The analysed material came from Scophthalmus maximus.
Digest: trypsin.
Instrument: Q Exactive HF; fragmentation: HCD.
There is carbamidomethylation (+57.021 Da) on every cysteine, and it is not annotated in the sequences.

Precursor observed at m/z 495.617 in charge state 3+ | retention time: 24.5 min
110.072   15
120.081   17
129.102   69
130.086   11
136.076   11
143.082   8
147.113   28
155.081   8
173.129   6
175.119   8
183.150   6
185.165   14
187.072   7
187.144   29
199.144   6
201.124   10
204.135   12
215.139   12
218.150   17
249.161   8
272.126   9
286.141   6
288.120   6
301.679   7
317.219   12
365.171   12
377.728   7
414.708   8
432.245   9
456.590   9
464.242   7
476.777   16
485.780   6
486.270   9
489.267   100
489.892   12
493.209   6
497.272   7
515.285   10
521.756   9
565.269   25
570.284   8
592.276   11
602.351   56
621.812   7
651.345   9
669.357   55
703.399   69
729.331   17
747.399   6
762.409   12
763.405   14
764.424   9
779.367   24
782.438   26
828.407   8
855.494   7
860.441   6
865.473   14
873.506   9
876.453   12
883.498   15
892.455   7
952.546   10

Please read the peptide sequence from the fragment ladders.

Precursor m/z = 495.617, charge = 3+, neutral mass = 1483.829 Da.

y fragments, read from the C-terminus, starting with one water and one proton (19.018):
y1 147.113: +128.095 = K
y2 218.150: +71.037 = A
y3 317.219: +99.069 = V
y4 432.245: +115.026 = D
y5 489.267: +57.022 = G
y6 602.351: +113.084 = L/I
y7 703.399: +101.048 = T
y9 873.506: +170.107 = perhaps A + V, or G + L/I (order unknown)
Gap from the last y ion to MH+: 611.33 = an open gap

b ions, from the N-terminus, starting at a proton (1.007):
b? 515.285: +514.278 = an open gap
b? 669.357: +154.072 = perhaps G + P (order unknown)
b? 782.438: +113.081 = L/I

The complement of y 873.506 lies 97.05 from b 515.285: P
The complement of y 873.506 lies 57.02 from b 669.357: G

That gives (514.278 Da)PGLTLGDVAK; these steps do not settle the rest. I and L are not distinguished.

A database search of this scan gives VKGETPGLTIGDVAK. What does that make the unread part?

514.278: VKGET, 514.275 by calculation
Total: 1483.825 Da calculated, 1483.829 Da from the precursor.

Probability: 0.99
Labelled peaks: 129.102 -> y1-H2O, 130.086 -> y1-NH3, 147.113 -> y1, 155.081 -> internal-PG, 187.072 -> internal-GE, 187.144 -> internal-LT-CO, 201.124 -> y2-NH3, 215.139 -> internal-LT, 218.150 -> y2, 272.126 -> internal-GDV, 286.141 -> internal-IGD, 288.120 -> internal-GET, 301.679 -> y6++, 317.219 -> y3, 432.245 -> y4, 476.777 -> y10-H2O++, 485.780 -> y10++, 489.267 -> y5, 497.272 -> b5-H2O, 515.285 -> b5, 602.351 -> y6, 651.345 -> b7-H2O, 669.357 -> b7, 703.399 -> y7, 764.424 -> b8-H2O, 782.438 -> b8, 855.494 -> y9-H2O, 865.473 -> b9-H2O, 873.506 -> y9, 952.546 -> y10-H2O